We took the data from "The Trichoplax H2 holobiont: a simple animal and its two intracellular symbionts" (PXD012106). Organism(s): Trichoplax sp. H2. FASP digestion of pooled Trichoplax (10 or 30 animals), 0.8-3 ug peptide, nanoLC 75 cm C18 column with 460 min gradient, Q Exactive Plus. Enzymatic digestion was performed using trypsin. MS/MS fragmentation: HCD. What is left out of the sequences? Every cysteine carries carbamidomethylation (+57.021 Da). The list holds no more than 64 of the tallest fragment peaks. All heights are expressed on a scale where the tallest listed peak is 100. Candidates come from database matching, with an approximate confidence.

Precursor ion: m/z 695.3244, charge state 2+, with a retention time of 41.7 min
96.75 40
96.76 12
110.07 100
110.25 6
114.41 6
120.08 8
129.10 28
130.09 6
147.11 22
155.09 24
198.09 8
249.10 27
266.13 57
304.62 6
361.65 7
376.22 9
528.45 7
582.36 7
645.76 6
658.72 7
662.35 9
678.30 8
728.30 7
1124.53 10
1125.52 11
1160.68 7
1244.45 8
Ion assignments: y1 at 147.11 | y3 at 376.22 | y6 at 662.35 | y10 at 1124.53 | b2 at 266.13 | b6 at 728.30 | y1-18 at 129.10 | y1-17 at 130.09 | b2-17 at 249.10 | Imm-H at 110.07 | Imm-F at 120.08 | y10 iso1 at 1125.52
Candidate sequences:
1) HQEFADTANTQK (0.90)
Modifications: none
Calculated monoisotopic mass: 1388.6321 Da
Precursor error: +1.6 ppm
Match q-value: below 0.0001
From protein: Structural maintenance of chromosomes protein 3 (TRIADDRAFT_64300, B3S903)
Observed mass: 1388.634 Da
Order not fixed by the main ion series: H1-Q2, E3-D6, T7-N9, T10-Q11